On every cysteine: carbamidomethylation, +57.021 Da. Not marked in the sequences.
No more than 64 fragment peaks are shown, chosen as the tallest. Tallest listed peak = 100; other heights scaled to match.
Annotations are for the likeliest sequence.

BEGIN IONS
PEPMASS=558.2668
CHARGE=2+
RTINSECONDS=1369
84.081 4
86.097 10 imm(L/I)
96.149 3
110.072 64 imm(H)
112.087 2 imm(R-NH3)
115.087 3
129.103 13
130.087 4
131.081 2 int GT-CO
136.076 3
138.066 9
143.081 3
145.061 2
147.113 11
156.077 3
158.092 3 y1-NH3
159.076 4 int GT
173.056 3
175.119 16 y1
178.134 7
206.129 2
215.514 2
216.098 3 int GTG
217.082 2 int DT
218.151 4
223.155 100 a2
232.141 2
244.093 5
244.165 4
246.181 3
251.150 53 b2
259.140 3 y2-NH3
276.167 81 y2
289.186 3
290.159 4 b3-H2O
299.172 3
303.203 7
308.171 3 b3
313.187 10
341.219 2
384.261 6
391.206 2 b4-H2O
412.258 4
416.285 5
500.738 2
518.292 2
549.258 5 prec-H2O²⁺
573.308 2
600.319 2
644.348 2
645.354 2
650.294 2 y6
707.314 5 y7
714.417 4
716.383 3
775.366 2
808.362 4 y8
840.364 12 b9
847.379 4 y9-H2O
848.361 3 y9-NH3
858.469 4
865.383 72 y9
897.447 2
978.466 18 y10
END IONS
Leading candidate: HIGTGGMADTR (very high, 99%)
Modifications: none; Chemical formula: C44H74N16O16S; Calculated mass: 1114.5189 Da; Precursor mass error: +0.1 ppm; Explained intensity: 75%; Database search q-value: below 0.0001

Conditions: The material is from Ectocarpus siliculosus. Enzyme used for proteolysis: trypsin. MS2 spectra: HCD, acquired on Q Exactive HF-X.